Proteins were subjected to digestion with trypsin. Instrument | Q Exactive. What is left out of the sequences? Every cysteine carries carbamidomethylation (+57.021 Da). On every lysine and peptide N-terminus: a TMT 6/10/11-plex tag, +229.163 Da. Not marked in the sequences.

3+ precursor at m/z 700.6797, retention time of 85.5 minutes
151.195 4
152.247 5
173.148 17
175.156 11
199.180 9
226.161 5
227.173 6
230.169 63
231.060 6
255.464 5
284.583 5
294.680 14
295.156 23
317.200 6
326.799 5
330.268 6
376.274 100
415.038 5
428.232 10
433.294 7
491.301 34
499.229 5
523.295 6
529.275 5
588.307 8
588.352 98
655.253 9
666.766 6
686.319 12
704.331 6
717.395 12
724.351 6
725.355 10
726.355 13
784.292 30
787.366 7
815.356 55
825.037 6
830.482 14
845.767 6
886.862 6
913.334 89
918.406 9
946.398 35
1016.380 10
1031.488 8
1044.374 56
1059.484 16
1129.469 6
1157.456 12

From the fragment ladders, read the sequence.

For the precursor at m/z 700.6797 in charge state 3+, the neutral mass is 2099.017 Da.

From the C-terminus, the y series, with water plus one proton (19.018) as its origin:
y1 376.274: +357.256 = K(+229.16)
y2 491.301: +115.027 = D
y3 588.352: +97.051 = P
y4 717.395: +129.043 = E
y5 830.482: +113.087 = L/I
Going from the last y ion to the whole peptide (MH+): 1269.54 = an open gap

Here is the b series, read from the N-terminus and starting from a proton (1.007):
b(n) 655.253: +654.246 = an open gap
b(n) 784.292: +129.039 = E
b(n) 913.334: +129.042 = E
b(n) 1044.374: +131.040 = M
b(n) 1157.456: +113.082 = L/I

b 1157.456 plus y 830.482 differs from the neutral mass plus two protons by 113.09 = L/I

These singly charged ions give only part of the sequence: [654.246]EEMLLLEPDK. Mass does not tell L from I, so L stands for either.

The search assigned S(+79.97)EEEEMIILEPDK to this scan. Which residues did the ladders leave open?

Gap 654.246 -> (+229.16)-S(+79.97)EE (654.246)
Peptide mass: 2099.015 Da (calculated).

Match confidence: firm, 99%
Assigned peaks:
376.274	y1 +K
491.301	y2 +D
588.352	y3 +P
294.680	y3++
717.395	y4 +E
830.482	y5 +L
655.253	b3 +S(+79.97)EE
784.292	b4 +E
913.334	b5 +E
1044.374	b6 +M
1157.456	b7 +I
428.232	b2-H3PO4
686.319	b4-H3PO4
815.356	b5-H3PO4
946.398	b6-H3PO4
1059.484	b7-H3PO4
1016.380	a6
1129.469	a7
199.180	internal II-CO
227.173	internal II
230.169	cleaved tag